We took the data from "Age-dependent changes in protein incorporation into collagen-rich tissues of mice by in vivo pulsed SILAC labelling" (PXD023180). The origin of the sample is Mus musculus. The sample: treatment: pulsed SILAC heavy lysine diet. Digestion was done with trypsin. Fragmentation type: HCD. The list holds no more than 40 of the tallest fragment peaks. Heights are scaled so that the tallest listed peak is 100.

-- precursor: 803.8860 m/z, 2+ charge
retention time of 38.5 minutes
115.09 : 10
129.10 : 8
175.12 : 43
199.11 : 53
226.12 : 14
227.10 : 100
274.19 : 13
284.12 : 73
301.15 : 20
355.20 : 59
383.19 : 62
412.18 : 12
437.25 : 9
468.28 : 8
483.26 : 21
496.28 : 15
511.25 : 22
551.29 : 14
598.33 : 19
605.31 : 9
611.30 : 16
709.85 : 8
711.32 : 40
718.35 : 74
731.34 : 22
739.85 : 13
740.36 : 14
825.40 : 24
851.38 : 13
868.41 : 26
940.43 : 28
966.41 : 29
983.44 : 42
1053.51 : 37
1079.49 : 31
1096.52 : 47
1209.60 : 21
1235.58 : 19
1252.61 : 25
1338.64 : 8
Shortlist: {"GAPEGVIDR[Deamidated]C[Carbamidomethyl]NYVR": "99%"}
Molecular formula: C67H107N21O23S
Precursor error: +0.3 ppm
Matched intensity: 57%
Bond coverage: 12 of 13
Source protein: Sarcoplasmic/endoplasmic reticulum calcium ATPase 1 (Atp2a1, Q8R429)
Location: 516-529
Organism: Mus musculus
Fragment assignments:
284.12 int(PEG)
383.19 int(PEGV)
1096.52 y8
175.12 y1
983.44 y7
711.32 y5
1079.49 y8-NH3
966.41 y7-NH3
868.41 y6
1252.61 y10
731.34 y12-NH3(2+)
511.25 b6
483.26 a6
1235.58 y10-NH3
611.30 int(PEGVID)
496.28 int(PEGVI)
740.36 y12(2+) M+1
551.29 y4
226.12 b3
851.38 y6-NH3
274.19 y2
739.85 y12(2+)
412.18 b5
437.25 y3